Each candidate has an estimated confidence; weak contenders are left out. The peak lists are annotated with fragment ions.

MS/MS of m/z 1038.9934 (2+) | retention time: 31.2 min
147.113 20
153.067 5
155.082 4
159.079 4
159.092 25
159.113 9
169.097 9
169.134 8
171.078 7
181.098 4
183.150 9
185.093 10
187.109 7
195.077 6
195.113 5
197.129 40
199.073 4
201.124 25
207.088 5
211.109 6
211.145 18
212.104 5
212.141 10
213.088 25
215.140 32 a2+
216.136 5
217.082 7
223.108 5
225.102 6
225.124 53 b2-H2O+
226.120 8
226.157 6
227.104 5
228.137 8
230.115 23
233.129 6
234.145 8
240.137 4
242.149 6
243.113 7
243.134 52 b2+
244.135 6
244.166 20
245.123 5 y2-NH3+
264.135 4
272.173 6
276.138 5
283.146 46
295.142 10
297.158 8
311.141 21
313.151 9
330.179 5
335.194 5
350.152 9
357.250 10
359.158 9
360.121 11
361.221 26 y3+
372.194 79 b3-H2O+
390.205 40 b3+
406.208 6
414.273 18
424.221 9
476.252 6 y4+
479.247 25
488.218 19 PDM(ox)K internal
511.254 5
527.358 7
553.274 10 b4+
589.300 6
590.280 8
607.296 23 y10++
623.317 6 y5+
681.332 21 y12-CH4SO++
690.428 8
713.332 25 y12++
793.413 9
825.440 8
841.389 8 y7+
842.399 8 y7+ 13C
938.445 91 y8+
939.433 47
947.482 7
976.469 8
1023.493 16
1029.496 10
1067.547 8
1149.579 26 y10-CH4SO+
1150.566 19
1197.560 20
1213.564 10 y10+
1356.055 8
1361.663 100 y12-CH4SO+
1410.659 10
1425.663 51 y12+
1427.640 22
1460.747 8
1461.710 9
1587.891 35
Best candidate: (ac)-SIFYVPDM(ox)KPSMFDVSR
Match confidence: probable
Mods: acetylation on the N-terminus and oxidation on M8 | Molecular formula: C94H141N21O28S2 | Share of listed intensity explained: 43% | Bond coverage: 10 of 16 | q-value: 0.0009

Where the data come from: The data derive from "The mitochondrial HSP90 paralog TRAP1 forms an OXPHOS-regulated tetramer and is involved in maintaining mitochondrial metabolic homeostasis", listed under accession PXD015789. Organism: Homo sapiens. Sample details: strain: HEK293T; material: mitochondrial lysate pull-down; treatment: bait: TRAP1 wild type. Proteins were digested with trypsin. Which instrument and fragmentation? Q Exactive and HCD.